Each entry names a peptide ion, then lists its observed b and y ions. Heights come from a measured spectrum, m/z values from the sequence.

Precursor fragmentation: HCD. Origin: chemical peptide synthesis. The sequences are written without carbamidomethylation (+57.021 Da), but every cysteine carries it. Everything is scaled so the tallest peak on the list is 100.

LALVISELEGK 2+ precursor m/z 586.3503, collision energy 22
147.113 <1> "y1"
185.128 <43> "b2"
204.134 <8> "y2"
298.213 <49> "b3"
333.177 <5> "y3"
388.213 <2> "y7^2"
397.281 <46> "b4"
437.748 <1> "y8^2"
446.261 <5> "y4"
494.290 <27> "y9^2"
510.365 <15> "b5"
529.808 <1> "y10^2"
575.304 <9> "y5"
597.397 <3> "b6"
662.336 <50> "y6"
726.440 <2> "b7"
775.420 <100> "y7"
839.524 <2> "b8"
874.488 <49> "y8"
968.566 <3> "b9"
987.572 <40> "y9"
1025.588 <1> "b10"
1058.609 <8> "y10"

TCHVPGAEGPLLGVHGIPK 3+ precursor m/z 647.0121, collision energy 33
147.113 <15> "y1"
244.166 <89> "y2"
262.086 <6> "b2"
276.169 <8> "y5^2"
354.214 <6> "y7^2"
362.166 <2> "b7^2"
399.145 <100> "b3"
410.756 <12> "y8^2"
414.271 <13> "y4"
426.687 <3> "b8^2"
455.198 <15> "b9^2"
498.213 <72> "b4"
503.724 <17> "b10^2"
515.824 <8> "y10^2"
544.335 <7> "y11^2"
551.330 <17> "y5"
560.266 <3> "b11^2"
644.375 <2> "y13^2"
650.398 <9> "y6"
652.287 <7> "b6"
707.420 <65> "y7"
721.412 <40> "y15^2"
723.324 <10> "b7"
770.946 <2> "y16^2"
791.893 <6> "b16^2"
820.504 <34> "y8"
848.435 <3> "b17^2"
852.367 <8> "b8"
909.388 <39> "b9"
933.588 <8> "y9"
1030.641 <12> "y10"
1087.662 <12> "y11"
1119.525 <11> "b11"
1216.705 <3> "y12"
1344.763 <2> "y14"
1441.816 <4> "y15"

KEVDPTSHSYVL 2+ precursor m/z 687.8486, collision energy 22
132.102 <2> "y1"
231.170 <4> "y2"
258.145 <3> "b2"
472.240 <20> "b4"
491.235 <4> "b9^2"
572.767 <28> "b10^2"
622.301 <100> "b11^2"
670.341 <7> "b6"
894.432 <4> "b8"
903.457 <15> "y8"
1018.484 <4> "y9"
1117.552 <6> "y10"
1144.527 <5> "b10"
1246.595 <4> "y11"

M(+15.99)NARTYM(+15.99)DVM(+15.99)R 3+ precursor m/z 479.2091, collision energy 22
175.119 <2> "y1"
245.116 <2> "b4^2"
262.086 <18> "b2"
295.639 <3> "b5^2"
322.154 <16> "y2"
333.123 <4> "b3"
342.146 <17> "y5^2"
377.171 <13> "b6^2"
421.223 <14> "y3"
423.678 <3> "y6^2"
450.689 <16> "b7^2"
474.202 <33> "y7^2"
489.224 <3> "b4"
508.202 <10> "b8^2"
536.250 <37> "y4"
552.252 <30> "y8^2"
587.771 <100> "y9^2"
644.792 <58> "y10^2"
683.285 <28> "y5"
753.335 <8> "b6"

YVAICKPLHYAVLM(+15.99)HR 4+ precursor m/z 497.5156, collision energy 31
175.119 <31> "y1"
230.110 <3> "y3^2"
263.139 <66> "b2"
286.652 <6> "y4^2"
312.178 <17> "y2"
334.176 <20> "b3"
336.187 <7> "y5^2"
368.197 <2> "b6^2"
371.705 <4> "y6^2"
447.260 <2> "b4"
453.237 <20> "y7^2"
459.213 <24> "y3"
460.924 <3> "y11^3"
514.267 <40> "y12^3"
521.766 <31> "y8^2"
541.794 <7> "b9^2"
551.962 <23> "y13^3"
572.297 <42> "y4"
575.641 <71> "y14^3"
578.308 <11> "y9^2"
608.664 <17> "y15^3"
623.326 <3> "b10^2"
626.835 <77> "y10^2"
671.366 <44> "y5"
690.882 <38> "y11^2"
708.379 <3> "b12^2"
742.403 <66> "y6"
770.897 <100> "y12^2"
827.439 <14> "y13^2"
862.958 <8> "y14^2"
905.466 <39> "y7"
1042.525 <7> "y8"
1252.662 <11> "y10"

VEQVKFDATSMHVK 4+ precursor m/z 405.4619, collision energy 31
147.113 <53> "y1"
192.124 <10> "y3^2"
229.118 <28> "b2"
246.181 <24> "y2"
257.644 <4> "y4^2"
301.160 <12> "y5^2"
351.684 <11> "y6^2"
357.177 <6> "b3"
383.240 <34> "y3"
514.281 <23> "y4"
582.298 <13> "y10^2"
584.340 <4> "b5"
601.313 <100> "y5"
631.832 <5> "y11^2"
702.360 <44> "y6"
773.397 <17> "y7"
888.424 <13> "y8"
1035.493 <16> "y9"

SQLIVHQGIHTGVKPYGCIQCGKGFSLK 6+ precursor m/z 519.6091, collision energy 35
147.113 <100> "y1"
216.098 <95> "b2"
260.197 <15> "y2"
329.182 <15> "b3"
347.229 <18> "y3"
433.218 <8> "y11^3"
448.737 <9> "y8^2"
500.288 <27> "b14^3"
538.930 <27> "y14^3"
551.319 <41> "y5"
569.308 <23> "y10^2"
581.629 <13> "y15^3"
649.323 <21> "y11^2"
677.834 <33> "y12^2"
736.435 <22> "y7"
759.366 <21> "y13^2"
807.892 <40> "y14^2"
812.416 <14> "y22^3"
896.466 <22> "y8"
1024.524 <14> "y9"

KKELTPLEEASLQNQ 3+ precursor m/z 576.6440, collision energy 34
129.102 <24> "b2^2"
147.076 <100> "y1"
257.197 <7> "b2"
261.119 <79> "y2"
349.216 <14> "b6^2"
386.240 <4> "b3"
389.178 <6> "y3"
405.758 <14> "b7^2"
470.279 <21> "b8^2"
499.324 <14> "b4"
502.262 <3> "y4"
534.800 <36> "b9^2"
570.319 <40> "b10^2"
589.294 <3> "y5"
600.372 <58> "b5"
613.835 <56> "b11^2"
670.377 <24> "b12^2"
697.424 <3> "b6"
734.406 <16> "b13^2"
791.428 <3> "b14^2"
810.508 <16> "b7"
939.551 <19> "b8"
1068.594 <8> "b9"
1139.631 <10> "b10"
1226.663 <10> "b11"
1339.747 <6> "b12"

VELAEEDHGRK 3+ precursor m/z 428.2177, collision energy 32
147.113 <5> "y1"
229.118 <71> "b2"
249.151 <26> "y4^2"
303.214 <2> "y2"
306.664 <7> "y5^2"
360.235 <28> "y3"
371.186 <14> "y6^2"
435.707 <32> "y7^2"
471.225 <96> "y8^2"
497.294 <100> "y4"
527.767 <71> "y9^2"
592.289 <25> "y10^2"
612.321 <34> "y5"
741.364 <44> "y6"
870.406 <51> "y7"
941.444 <50> "y8"

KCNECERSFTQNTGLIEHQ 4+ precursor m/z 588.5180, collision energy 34
147.076 <100> "y1"
263.635 <5> "y4^2"
284.135 <51> "y2"
289.133 <4> "b2"
348.687 <7> "y6^2"
411.149 <6> "b6^2"
413.178 <29> "y3"
489.200 <5> "b7^2"
526.262 <35> "y4"
606.250 <21> "b9^2"
639.346 <15> "y5"
656.774 <23> "b10^2"
696.367 <79> "y6"
720.803 <27> "b11^2"
777.825 <24> "b12^2"
797.415 <9> "y7"
856.859 <5> "b14^2"
913.401 <5> "b15^2"

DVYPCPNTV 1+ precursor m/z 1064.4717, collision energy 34
118.086 <1> "y1"
215.103 <7> "b2"
219.134 <3> "y2"
333.177 <5> "y3"
378.166 <5> "b3"
430.230 <100> "y4"
475.219 <2> "b4"
590.260 <14> "y5"
635.249 <1> "b5"
687.313 <26> "y6"
850.376 <6> "y7"

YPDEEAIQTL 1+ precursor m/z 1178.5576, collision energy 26
132.102 <1> "y1"
261.123 <3> "b2"
361.208 <6> "y3"
376.150 <2> "b3"
505.193 <9> "b4"
545.329 <3> "y5"
634.235 <29> "b5"
674.372 <2> "y6"
705.273 <78> "b6"
818.357 <100> "b7"
946.415 <70> "b8"
1015.494 <6> "y9"
1047.463 <31> "b9"

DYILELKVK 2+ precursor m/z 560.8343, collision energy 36
147.113 <15> "y1"
246.181 <16> "y2"
279.098 <89> "b2"
365.247 <3> "y6^2"
374.276 <23> "y3"
392.182 <17> "b3"
421.789 <3> "y7^2"
487.360 <32> "y4"
505.266 <2> "b4"
616.403 <46> "y5"
634.308 <3> "b5"
729.487 <100> "y6"
842.571 <47> "y7"
974.556 <1> "b8"
1005.634 <2> "y8"

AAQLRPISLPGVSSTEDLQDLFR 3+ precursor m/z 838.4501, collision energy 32
143.081 <1> "b2"
175.119 <14> "y1"
271.140 <5> "b3"
322.187 <14> "y2"
419.251 <5> "b8^2"
435.271 <22> "y3"
475.793 <8> "b9^2"
524.319 <2> "b10^2"
540.325 <13> "b5"
550.298 <20> "y4"
552.830 <8> "b11^2"
602.364 <5> "b12^2"
645.880 <2> "b13^2"
678.357 <24> "y5"
750.462 <8> "b7"
782.386 <18> "y14^2"
791.441 <29> "y6"
837.494 <21> "b8"
906.468 <37> "y7"
950.578 <100> "b9"
1035.510 <32> "y8"
1104.652 <31> "b11"
1136.558 <23> "y9"
1203.721 <13> "b12"
1223.590 <21> "y10"
1290.753 <4> "b13"
1310.622 <41> "y11"
1409.691 <1> "y12"
1466.712 <6> "y13"
1563.765 <6> "y14"